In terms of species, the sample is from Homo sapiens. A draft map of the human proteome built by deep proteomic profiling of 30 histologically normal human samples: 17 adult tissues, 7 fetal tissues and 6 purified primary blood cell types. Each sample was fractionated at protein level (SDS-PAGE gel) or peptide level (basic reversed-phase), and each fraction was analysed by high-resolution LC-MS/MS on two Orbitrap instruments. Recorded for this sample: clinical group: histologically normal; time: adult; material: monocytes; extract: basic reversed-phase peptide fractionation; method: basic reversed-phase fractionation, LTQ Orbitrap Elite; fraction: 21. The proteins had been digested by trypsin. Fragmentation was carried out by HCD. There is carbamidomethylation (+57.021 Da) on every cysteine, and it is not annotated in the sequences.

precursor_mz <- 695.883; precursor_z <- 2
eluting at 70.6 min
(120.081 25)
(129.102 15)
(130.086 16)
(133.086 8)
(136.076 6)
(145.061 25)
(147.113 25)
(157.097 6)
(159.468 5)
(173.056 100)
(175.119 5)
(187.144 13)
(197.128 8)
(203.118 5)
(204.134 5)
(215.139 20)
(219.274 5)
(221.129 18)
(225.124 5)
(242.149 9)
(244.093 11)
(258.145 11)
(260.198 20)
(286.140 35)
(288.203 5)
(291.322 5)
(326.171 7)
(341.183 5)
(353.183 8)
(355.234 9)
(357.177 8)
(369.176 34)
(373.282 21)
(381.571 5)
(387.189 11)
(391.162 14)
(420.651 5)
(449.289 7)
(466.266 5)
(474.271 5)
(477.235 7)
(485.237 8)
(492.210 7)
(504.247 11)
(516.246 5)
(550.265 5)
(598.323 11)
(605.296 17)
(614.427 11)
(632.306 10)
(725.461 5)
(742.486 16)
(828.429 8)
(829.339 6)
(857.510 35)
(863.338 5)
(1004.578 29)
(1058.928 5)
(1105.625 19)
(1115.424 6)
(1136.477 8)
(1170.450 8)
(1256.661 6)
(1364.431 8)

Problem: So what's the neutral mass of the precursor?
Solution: By the relation M = (m/z − 1.00728) × 2, M is 1389.751 Da.

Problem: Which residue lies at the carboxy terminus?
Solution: That is lysine (K).

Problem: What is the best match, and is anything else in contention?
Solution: [+43.0058]-ELTFDQLQLLK (confidence 0.99)

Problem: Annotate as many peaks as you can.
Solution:
120.08: imm(F)
129.10: y1-H2O
130.09: y1-NH3
145.06: a1
147.11: y1
173.06: b1
187.14: internal LT-CO
197.13: internal LT-H2O
215.14: internal LT
242.15: internal QL
244.09: internal DQ
258.15: a2
260.20: y2
286.14: b2
355.23: internal LQL
357.18: internal DQL
369.18: b3-H2O
373.28: y3
387.19: b3
391.16: internal FDQ
477.24: internal LTFD
485.24: internal DQLQ
492.21: internal TFDQ
504.25: internal FDQL
516.25: b4-H2O
614.43: y5
725.46: y6-NH3
742.49: y6
857.51: y7
1004.58: y8
1105.63: y9

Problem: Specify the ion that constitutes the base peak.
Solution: The peak at m/z 173.056 belongs to b1, i.e. the first residue (E), charge 1+.

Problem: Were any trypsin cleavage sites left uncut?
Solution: Zero.

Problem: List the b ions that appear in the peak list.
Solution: b1, b2 and b3.